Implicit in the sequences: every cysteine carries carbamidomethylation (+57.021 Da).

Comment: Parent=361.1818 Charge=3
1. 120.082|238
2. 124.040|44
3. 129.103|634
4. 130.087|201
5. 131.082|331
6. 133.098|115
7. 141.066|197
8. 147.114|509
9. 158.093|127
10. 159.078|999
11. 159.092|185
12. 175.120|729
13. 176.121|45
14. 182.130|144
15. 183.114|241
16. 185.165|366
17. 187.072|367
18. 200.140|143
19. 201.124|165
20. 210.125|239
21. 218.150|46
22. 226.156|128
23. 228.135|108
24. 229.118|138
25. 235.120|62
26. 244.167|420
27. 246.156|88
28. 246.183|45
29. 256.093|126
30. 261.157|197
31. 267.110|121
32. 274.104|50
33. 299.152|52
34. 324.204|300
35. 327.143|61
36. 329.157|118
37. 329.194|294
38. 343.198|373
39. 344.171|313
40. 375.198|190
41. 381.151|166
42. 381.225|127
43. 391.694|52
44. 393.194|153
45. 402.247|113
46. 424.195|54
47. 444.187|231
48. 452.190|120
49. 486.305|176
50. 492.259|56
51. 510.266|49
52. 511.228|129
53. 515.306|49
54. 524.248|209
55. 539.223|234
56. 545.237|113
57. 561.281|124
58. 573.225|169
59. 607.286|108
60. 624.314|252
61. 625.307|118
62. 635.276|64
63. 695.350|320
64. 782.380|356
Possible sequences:
#1 IDASANEHPK: secure, 99%
Modifications: none
Matched intensity: 31%
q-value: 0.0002
Precursor neutral mass: 1080.524 Da
Annotated peaks:
- 129.103: y1-18
- 130.087: y1-17
- 147.114: y1
- 201.124: a2
- 226.156: y2-18
- 229.118: b2
- 244.167: y2
- 256.093: int DAS-18
- 274.104: int DAS
- 381.151: int NEH
- 381.225: y3
- 391.694: y7^2
- 452.190: int ANEH
- 492.259: y4-18
- 510.266: y4
- 607.286: y5-17
- 624.314: y5
- 695.350: y6
- 782.380: y7

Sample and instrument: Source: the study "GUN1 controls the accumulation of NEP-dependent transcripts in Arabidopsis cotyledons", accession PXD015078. Sample from Arabidopsis thaliana. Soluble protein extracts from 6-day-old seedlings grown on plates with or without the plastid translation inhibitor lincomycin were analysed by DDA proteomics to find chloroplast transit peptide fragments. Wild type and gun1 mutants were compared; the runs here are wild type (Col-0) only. Conditions of this sample: strain: Col-0; genotype: wild type; material: seedlings (cotyledons); treatment: lincomycin; time: 6 days after sowing; extract: soluble protein fraction. The digest was prepared with trypsin. Measured on Q Exactive.